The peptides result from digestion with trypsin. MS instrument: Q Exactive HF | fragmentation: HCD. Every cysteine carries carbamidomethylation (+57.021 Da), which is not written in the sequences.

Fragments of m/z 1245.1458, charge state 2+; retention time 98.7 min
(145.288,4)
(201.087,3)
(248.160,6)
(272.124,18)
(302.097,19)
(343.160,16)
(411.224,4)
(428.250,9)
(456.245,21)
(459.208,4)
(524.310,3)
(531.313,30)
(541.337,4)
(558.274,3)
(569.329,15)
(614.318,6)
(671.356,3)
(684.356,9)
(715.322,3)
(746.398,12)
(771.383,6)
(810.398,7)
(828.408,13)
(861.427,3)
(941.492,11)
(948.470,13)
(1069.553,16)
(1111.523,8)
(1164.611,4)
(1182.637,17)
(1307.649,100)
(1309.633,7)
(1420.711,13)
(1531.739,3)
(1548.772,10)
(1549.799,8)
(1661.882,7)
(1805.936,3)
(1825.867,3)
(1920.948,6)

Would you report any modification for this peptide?
No, there is none to report.

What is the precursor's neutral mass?
2488.277 Da, found by subtracting 1.00728 from the m/z and multiplying the difference by 2.

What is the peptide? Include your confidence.
AEAALLDSGIQIPVYSDGGTPSVTK
Reliability: 99%

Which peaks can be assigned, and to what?
201.087: b2+
248.160: y2+
272.124: b3+
343.160: b4+
428.250: a5+
456.245: b5+
531.313: y5+
541.337: a6+
569.329: b6+
684.356: b7+
746.398: y8+
771.383: b8+
810.398: b9-H2O+
828.408: b9+
861.427: y9+
941.492: b10+
948.470: y10+
1069.553: b11+
1111.523: y11+
1164.611: b12-H2O+
1182.637: b12+
1307.649: y13+
1548.772: y15+
1661.882: y16+
1805.936: y18+
1920.948: y19+

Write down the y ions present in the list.
y2, y5, y8, y9, y10, y11, y13, y15, y16, y18 and y19.

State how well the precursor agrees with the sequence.
The error is +3.0 ppm, given a calculated m/z of 1245.1421.

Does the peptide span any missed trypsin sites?
There are none.

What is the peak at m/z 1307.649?
m/z 1307.649, ion y13+, the last 13 residues (PVYSDGGTPSVTK), charge 1+.